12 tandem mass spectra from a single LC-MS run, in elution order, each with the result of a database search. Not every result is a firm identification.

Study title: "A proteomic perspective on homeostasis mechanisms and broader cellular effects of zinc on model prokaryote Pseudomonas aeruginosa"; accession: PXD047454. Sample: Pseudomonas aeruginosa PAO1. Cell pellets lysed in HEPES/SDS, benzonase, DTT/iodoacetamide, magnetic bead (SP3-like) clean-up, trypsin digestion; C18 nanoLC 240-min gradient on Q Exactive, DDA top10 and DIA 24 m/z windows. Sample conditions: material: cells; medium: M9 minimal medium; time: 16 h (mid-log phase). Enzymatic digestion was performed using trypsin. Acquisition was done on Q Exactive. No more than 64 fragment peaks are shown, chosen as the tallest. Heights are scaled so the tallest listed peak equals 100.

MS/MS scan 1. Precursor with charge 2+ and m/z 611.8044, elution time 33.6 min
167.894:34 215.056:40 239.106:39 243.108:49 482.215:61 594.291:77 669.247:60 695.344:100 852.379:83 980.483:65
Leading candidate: ELKEEAGYGAR
How sure: 75%
Also possible: other 25%
Interpreted peaks: y6 = 594.291, y8 = 852.379, y9 = 980.483

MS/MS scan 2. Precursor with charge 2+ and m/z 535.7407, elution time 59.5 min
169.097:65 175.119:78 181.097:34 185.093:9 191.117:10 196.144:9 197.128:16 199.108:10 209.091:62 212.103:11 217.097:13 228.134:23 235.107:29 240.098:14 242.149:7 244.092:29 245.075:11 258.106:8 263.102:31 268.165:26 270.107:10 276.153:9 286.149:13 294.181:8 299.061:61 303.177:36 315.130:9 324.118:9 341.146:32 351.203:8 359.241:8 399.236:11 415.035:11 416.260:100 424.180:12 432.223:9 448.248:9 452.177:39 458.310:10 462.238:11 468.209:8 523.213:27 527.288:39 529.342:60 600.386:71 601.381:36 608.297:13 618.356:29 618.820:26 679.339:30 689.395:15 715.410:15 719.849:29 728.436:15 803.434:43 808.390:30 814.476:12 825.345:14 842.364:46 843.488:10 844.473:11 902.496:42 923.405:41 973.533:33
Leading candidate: FDEAEQGFK
How sure: 85%
Also possible: other 15%
Error: -4.5 ppm
Protein's organism: Pseudomonas aeruginosa
Interpreted peaks: a2 = 235.107, b2 = 263.102, y2 = 294.181, y3 = 351.203, y4-NH3 = 462.238, y5 = 608.297, y6 = 679.339, y7 = 808.390, y8 = 923.405
Likely co-fragmented peptide: EPDQAILQR, charge 2, m/z 535.28; its peaks: y1 = 175.119, y2 = 303.177, y3 = 416.260, y4 = 529.342, y5 = 600.386, y6 = 728.436

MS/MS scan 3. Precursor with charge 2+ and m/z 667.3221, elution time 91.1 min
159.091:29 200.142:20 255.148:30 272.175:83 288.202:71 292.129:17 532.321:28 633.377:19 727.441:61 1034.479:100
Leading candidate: WLSSEEQADLR
How sure: 60%
Also possible: other 40%
Interpreted peaks: imm. W = 159.091, a2 = 272.175, y2 = 288.202, y9 = 1034.479

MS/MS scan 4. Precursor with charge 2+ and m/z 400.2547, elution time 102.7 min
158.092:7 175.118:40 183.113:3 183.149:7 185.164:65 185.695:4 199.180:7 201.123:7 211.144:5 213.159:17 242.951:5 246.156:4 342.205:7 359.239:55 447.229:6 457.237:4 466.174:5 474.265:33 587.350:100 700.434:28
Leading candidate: VLLDLAR
How sure: 99%
Error: -1.9 ppm
Protein's organism: Pseudomonas aeruginosa
Interpreted peaks: y1-NH3 = 158.092, y1 = 175.118, a2 = 185.164, b2 = 213.159, y2 = 246.156, y6-NH3²⁺ = 342.205, y3 = 359.239, y4-NH3 = 457.237, y4 = 474.265, y5 = 587.350, y6 = 700.434

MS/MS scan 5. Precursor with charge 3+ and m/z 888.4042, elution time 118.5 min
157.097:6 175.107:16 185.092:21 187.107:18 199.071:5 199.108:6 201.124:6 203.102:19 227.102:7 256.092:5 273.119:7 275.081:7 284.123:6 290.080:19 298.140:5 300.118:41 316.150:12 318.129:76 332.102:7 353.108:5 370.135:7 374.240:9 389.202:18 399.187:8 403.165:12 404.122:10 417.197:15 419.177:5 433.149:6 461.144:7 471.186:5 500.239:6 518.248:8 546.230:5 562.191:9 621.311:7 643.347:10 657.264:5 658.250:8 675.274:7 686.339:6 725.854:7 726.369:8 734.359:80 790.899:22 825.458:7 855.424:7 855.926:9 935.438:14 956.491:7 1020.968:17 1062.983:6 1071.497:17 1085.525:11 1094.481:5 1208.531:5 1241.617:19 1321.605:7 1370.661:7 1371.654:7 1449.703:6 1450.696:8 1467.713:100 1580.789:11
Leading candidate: AFYMHRAGHWLGM[Oxidation]DVHDVGEYR
How sure: 30%
Also possible: other 70%
Interpreted peaks: b17²⁺ = 1020.968, b9 = 1071.497, b11 = 1370.661, b11 M+1 = 1371.654

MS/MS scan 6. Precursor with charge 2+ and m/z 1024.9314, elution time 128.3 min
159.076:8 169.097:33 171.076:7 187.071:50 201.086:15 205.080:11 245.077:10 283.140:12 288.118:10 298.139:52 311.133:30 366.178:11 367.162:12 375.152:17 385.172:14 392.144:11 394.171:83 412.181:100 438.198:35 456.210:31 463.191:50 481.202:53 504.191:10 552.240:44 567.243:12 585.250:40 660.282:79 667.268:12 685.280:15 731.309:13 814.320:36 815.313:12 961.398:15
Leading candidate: [Gln->pyro-Glu]-QGAATSADEFVEEAPAESAEG
How sure: 90%
Error: -0.6 ppm
Protein's organism: Pseudomonas aeruginosa
Interpreted peaks: internal-SA = 159.076, internal-AP = 169.097, y2-H2O = 187.071, internal-EA = 201.086, y2 = 205.080, internal-DE = 245.077, a4 = 283.140, internal-AES = 288.118, internal-EAP = 298.139, b4 = 311.133, internal-TSAD = 375.152, internal-PAES = 385.172, internal-DEF = 392.144, b5-H2O = 394.171, b5 = 412.181, internal-PAESA = 456.210, b6-H2O = 481.202, b7-H2O = 552.240, internal-PAESAE = 585.250, y7 = 660.282, b8-H2O = 667.268, b8 = 685.280, y8 = 731.309, b9 = 814.320, b10 = 961.398

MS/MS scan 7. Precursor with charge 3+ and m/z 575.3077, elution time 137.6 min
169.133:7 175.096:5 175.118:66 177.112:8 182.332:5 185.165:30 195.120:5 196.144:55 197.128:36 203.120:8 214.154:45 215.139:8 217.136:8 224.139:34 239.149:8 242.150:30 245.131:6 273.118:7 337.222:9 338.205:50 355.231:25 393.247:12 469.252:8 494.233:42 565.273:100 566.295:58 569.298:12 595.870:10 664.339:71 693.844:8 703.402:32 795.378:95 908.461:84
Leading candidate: no peptide assigned
Seems to contain ions of: QLLMVAGFDR, charge 2, m/z 575.31; its peaks: y1 = 175.118, b2 = 242.150, b3 = 355.231, y4 = 494.233, y5 = 565.273, y6 = 664.339, y7 = 795.378, y8 = 908.461

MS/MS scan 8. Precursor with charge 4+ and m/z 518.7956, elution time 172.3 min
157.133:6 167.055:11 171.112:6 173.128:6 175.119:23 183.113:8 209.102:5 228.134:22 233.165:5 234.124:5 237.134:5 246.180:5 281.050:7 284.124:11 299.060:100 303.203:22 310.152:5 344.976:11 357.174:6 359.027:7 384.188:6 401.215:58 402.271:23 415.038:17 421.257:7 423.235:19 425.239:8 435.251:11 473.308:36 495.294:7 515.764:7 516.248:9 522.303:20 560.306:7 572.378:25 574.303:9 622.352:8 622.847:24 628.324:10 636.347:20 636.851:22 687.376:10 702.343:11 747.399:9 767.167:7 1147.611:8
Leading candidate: unidentified
Seems to contain ions of: LTAHVPLHFINEEVAVGVK, charge 4, m/z 519.04; its peaks: y2 = 246.180, y3 = 303.203, y4 = 402.271, b4 = 423.235, y5 = 473.308, b5 = 522.303, y6 = 572.378

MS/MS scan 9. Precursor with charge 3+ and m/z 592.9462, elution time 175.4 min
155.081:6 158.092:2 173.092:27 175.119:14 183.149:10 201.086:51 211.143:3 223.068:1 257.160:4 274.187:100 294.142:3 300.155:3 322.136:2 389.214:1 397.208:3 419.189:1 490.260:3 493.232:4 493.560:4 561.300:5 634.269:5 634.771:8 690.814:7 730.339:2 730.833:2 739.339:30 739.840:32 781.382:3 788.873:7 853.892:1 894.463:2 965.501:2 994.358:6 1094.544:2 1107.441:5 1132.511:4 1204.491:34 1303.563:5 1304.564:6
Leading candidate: unassigned

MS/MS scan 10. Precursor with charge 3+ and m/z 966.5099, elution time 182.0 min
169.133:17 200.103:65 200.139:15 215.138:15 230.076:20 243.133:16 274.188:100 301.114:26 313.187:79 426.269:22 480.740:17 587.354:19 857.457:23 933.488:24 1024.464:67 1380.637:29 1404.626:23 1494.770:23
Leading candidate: unidentified

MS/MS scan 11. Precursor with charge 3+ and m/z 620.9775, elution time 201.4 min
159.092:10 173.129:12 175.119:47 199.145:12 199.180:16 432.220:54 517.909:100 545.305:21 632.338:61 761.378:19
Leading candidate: LLDAWVEC[Carbamidomethyl]LESIAADR
How sure: 90%
Error: +1.0 ppm
Protein's organism: Pseudomonas aeruginosa
Interpreted peaks: imm. W = 159.092, y1 = 175.119, a2 = 199.180, y4 = 432.220, y5 = 545.305, y6 = 632.338, y7 = 761.378

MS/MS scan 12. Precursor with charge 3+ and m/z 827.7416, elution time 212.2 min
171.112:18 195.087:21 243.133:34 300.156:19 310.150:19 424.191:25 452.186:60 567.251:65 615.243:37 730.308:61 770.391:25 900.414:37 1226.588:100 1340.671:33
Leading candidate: VAEDLLEQGAEAILEAVYGEAGHP
How sure: 90%
Error: -1.7 ppm
Protein's organism: Pseudomonas aeruginosa
Interpreted peaks: b2 = 171.112, internal-GH = 195.087, internal-LE = 243.133, b3 = 300.156, y3 = 310.150, y6 = 567.251, y7 = 730.308, b7 = 770.391, y9 = 900.414, b12 = 1226.588